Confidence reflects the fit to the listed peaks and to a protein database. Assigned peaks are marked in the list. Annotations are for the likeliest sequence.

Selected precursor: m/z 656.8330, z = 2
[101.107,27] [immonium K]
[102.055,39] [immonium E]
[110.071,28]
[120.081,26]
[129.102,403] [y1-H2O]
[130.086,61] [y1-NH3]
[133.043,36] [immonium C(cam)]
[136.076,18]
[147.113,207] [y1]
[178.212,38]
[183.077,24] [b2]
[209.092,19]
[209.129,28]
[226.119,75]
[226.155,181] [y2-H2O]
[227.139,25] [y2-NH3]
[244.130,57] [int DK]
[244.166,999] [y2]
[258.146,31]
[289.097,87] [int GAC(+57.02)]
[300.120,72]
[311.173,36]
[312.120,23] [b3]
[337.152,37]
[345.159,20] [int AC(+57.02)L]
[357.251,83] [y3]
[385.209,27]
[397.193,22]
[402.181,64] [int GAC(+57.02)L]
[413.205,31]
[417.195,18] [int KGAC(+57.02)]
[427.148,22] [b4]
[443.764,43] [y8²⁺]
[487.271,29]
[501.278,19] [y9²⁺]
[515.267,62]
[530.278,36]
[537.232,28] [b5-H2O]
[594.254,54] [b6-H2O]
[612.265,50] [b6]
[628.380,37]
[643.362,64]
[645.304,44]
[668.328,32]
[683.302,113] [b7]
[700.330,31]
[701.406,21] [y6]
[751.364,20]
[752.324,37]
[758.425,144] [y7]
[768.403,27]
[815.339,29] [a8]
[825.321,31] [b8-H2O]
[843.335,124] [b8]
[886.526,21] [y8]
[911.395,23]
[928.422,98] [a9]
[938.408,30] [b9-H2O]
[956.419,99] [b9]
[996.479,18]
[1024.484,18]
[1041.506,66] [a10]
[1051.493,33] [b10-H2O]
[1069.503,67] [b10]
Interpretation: (-17.03)-QAEDKGAC(+57.02)LLPK (0.99)
Error: +1.6 ppm
Observed mass: 1311.651 Da

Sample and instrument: Organism: Borreliella burgdorferi. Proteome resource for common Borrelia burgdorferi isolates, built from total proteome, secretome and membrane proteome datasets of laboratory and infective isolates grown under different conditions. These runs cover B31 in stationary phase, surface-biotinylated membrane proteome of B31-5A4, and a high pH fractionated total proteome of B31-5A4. Conditions of this sample: run type: fraction series; strain: B31-5A4; extract: total proteome, high pH reversed-phase fractionation; fraction: fraction 10.